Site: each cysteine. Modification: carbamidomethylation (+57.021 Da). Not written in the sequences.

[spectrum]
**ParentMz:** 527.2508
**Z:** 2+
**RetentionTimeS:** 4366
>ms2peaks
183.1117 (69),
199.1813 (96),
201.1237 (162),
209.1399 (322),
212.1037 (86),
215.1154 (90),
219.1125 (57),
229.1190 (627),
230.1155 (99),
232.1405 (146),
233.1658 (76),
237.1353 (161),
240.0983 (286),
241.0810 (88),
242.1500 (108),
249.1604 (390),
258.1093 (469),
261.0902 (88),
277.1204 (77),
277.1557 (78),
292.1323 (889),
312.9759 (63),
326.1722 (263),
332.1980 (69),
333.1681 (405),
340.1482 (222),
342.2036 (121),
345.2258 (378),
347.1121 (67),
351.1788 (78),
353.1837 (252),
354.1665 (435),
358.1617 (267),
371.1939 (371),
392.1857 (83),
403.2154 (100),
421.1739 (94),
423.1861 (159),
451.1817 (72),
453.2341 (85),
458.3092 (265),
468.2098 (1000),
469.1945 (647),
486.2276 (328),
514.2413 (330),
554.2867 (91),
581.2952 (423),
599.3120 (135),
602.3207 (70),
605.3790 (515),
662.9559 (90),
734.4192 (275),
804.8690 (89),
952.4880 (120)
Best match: QELDLYIC
Confidence: 0.98
Elemental formula: C46H72N10O16S | Calculated mass: 1052.4848 Da | Precursor mass error: +2.1 ppm | Explained intensity: 58% | Cleavages seen: 5 of 7 | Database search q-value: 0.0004 | Precursor neutral mass: 1052.487 Da | Peptide ends: one end was not made by the enzyme | Order taken from the database: Q1-E2, I7-C8
Fragment annotation: LD-CO internal at 201.1237, LD internal at 229.1190, a2 at 230.1155, b2-H2O at 240.0983, b2-NH3 at 241.0810, LY-CO internal at 249.1604, b2 at 258.1093, LY internal at 277.1557, y2 at 292.1323, LDL internal at 342.2036, b3-H2O at 353.1837, b3-NH3 at 354.1665, ELD internal at 358.1617, b3 at 371.1939, DLY internal at 392.1857, b4-H2O at 468.2098, b4-NH3 at 469.1945, b4 at 486.2276, b5-H2O at 581.2952, b5 at 599.3120

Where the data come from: Conditions of this sample: organism: Escherichia coli prey with Bdellovibrio bacteriovorus predator; strain: B. bacteriovorus HD100 Δbd0875 on E. coli S17-1; material: empty bdelloplasts enriched by Percoll gradient; genotype: predator deletion of bd0875 (MIDAS adhesin). Proteolysis was carried out with trypsin. Fragmentation: HCD; instrument: Q Exactive.